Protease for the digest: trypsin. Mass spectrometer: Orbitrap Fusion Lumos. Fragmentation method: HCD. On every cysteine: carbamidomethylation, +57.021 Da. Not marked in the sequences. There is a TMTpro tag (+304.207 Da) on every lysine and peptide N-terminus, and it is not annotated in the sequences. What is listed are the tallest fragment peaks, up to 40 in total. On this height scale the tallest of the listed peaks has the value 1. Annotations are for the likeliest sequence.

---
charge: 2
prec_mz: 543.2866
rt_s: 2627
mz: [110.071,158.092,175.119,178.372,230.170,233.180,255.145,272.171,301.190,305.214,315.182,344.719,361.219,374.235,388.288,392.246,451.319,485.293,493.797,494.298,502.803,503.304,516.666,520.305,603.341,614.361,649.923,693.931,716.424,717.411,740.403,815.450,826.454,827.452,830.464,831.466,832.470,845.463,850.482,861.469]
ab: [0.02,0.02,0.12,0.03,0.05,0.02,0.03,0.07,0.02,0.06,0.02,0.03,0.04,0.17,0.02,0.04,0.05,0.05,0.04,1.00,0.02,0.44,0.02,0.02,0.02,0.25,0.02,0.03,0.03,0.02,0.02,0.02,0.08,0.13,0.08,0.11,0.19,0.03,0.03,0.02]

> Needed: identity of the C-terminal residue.
Residue: arginine (R).

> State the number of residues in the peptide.
7 residues.

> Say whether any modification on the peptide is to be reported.
Yes: phosphorylation on S1.

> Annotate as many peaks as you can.
mz,ion
158.092,y1-NH3
175.119,y1
305.214,cleaved tag
361.219,y3
494.298,prec-H3PO4++
614.361,y6

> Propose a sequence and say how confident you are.
- S[Phospho]PGVSVR (confidence 0.95)